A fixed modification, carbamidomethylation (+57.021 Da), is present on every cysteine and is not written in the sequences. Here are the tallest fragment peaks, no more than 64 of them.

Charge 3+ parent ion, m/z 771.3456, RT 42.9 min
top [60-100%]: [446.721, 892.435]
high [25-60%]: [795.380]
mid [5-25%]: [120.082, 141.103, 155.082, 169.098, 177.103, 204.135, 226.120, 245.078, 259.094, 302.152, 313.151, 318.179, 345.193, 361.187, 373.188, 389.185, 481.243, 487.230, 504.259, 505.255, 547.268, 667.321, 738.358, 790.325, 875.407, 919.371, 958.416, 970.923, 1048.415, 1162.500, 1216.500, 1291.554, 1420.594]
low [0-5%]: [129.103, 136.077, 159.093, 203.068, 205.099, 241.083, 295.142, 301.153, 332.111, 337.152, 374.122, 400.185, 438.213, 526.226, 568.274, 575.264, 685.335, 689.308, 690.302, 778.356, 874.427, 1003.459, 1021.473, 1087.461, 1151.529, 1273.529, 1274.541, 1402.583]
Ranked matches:
1. GFPAPSQSSTSDEEPGAYWNGK (confident, 99%)
PTMs: none; Formula: C101H142N26O37; Monoisotopic mass: 2311.0029 Da; Precursor mass error: +5.2 ppm; Bonds covered: 13 of 21; Protein match: Cingulin (CGN, Q9P2M7); Position in protein: 110-131; Species: Homo sapiens; Observed mass: 2311.015 Da; Stretches of unproven order: G1-F2, P5-Q7, S8-D12, G21-K22
Labelled peaks: {"F immonium": 120.08, "y1-H2O": 129.10, "Y immonium": 136.08, "int. PA-CO": 141.10, "int. PG": 155.08, "W immonium": 159.09, "int. PA": 169.10, "a2": 177.10, "int. SD": 203.07, "y2": 204.14, "b2": 205.10, "int. PGA": 226.12, "int. EE-H2O": 241.08, "int. DE": 245.08, "int. EE": 259.09, "int. PSQ-H2O": 295.14, "y3-NH3": 301.15, "b3": 302.15, "int. PSQ": 313.15, "y3": 318.18, "int. SDE": 332.11, "a4": 345.19, "b4": 373.19, "int. DEE": 374.12, "int. PGAY": 389.19, "int. PSQS": 400.19, "y8-NH3 2+": 438.21, "y8 2+": 446.72, "int. PAPSQ": 481.24, "y4-NH3": 487.23, "y4": 504.26, "int. PAPSQS": 568.27, "int. PGAYW": 575.26, "y5": 667.32, "b7": 685.34, "int. PGAYWN": 689.31, "y6": 738.36, "y7-NH3": 778.36, "y7": 795.38, "y8-NH3": 875.41, "y8": 892.44, "y9-H2O": 1003.46, "y9": 1021.47, "b12": 1162.50, "b13-H2O": 1273.53, "b13-H2O M+1": 1274.54, "b13": 1291.55, "b14-H2O": 1402.58, "b14": 1420.59}

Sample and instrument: Derived from Homo sapiens. Digestion was done with trypsin. The method of fragmentation was HCD.